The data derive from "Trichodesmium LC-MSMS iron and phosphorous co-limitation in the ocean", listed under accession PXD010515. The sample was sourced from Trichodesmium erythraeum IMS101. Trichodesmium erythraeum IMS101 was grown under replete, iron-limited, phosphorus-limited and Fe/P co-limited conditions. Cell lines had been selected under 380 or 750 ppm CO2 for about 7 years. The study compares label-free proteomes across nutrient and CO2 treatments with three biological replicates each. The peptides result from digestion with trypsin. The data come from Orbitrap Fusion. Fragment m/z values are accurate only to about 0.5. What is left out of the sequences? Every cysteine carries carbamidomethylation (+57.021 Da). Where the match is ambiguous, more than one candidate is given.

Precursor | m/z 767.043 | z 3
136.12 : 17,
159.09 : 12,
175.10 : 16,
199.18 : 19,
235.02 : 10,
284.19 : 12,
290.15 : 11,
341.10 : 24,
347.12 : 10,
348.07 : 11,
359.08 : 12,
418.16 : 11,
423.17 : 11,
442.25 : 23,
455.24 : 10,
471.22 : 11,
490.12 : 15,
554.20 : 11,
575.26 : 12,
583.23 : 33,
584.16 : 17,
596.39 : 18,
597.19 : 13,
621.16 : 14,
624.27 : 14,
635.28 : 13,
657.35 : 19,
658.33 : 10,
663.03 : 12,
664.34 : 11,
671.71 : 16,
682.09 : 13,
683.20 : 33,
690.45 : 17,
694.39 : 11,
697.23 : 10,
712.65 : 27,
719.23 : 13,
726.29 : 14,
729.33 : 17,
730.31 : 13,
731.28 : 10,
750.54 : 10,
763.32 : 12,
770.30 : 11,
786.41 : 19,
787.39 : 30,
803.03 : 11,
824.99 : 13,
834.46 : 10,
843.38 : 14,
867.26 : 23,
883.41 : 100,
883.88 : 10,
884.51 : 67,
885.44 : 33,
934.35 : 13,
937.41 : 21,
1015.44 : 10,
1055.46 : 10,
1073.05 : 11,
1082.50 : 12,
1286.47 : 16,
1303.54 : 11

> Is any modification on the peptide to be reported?
No, nothing to report.

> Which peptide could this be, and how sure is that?
CGEVHFIDSNSGLPENIAAIR
Match confidence: 99%

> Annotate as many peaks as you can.
883.41 -> y8 | 583.23 -> b5 | 442.25 -> y8++ | 786.41 -> y7 | 657.35 -> y6 | 729.33 -> y14++ | 175.10 -> y1 | 843.38 -> b7 | 359.08 -> y3 | 1303.54 -> b12 | 418.16 -> a4 | 658.33 -> y6 iso1 | 347.12 -> b3

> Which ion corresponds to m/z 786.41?
m/z 786.41: y7, the last 7 residues (ENIAAIR), charge 1+.

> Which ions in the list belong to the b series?
b3, b5, b7 and b12.